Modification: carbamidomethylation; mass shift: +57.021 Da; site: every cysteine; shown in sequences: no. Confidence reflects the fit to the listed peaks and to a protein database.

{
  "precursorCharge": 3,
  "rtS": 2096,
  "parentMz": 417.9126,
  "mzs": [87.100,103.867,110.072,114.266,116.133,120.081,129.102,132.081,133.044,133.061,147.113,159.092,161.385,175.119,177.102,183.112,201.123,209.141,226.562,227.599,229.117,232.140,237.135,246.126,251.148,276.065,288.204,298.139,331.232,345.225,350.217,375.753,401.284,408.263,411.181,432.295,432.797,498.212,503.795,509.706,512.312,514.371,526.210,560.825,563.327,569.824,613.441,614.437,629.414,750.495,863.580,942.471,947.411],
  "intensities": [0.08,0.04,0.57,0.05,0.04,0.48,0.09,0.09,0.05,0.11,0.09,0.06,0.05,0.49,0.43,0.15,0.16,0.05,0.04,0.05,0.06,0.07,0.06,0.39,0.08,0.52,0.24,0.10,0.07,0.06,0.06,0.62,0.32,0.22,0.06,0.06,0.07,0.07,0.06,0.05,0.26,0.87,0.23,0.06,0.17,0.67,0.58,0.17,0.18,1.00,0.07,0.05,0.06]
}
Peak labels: 110.072 = imm. H | 133.044 = imm. C(cam) | 175.119 = y1 | 201.123 = a2 | 209.141 = int HV-CO | 229.117 = b2 | 237.135 = int HV | 251.148 = int IH | 276.065 = int DC | 288.204 = y2 | 350.217 = int IHV | 375.753 = y6 2+ | 401.284 = y3 | 411.181 = int CIH | 432.295 = y7 2+ | 432.797 = y7 2+ M+1 | 503.795 = y8-NH3 2+ | 512.312 = y8 2+ | 514.371 = y4 | 526.210 = int DCIH | 560.825 = y9-H2O 2+ | 569.824 = y9 2+ | 613.441 = y5 | 750.495 = y6 | 863.580 = y7
Top hit: LDCIHVLLIR, confident, 99%
Modifications: only the fixed ones; Formula: C56H98N16O14S; Mass error: -0.8 ppm; Intensity explained: 67%; Protein: Nuclear pore complex protein Nup155 (NUP155, O75694); Residues: 1324-1333; Species: Homo sapiens; Order not fixed by the main ion series: none

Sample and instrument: The analysed material came from Homo sapiens. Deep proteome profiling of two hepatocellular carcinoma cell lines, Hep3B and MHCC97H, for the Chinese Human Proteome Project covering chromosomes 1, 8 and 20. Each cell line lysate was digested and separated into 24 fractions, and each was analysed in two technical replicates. Conditions of this sample: run type: fraction series; strain: Hep3B; material: cells; health: hepatocellular carcinoma; method: Q Exactive, data-dependent LC-MS/MS; fraction: fraction 16. How were the ions fragmented? By HCD.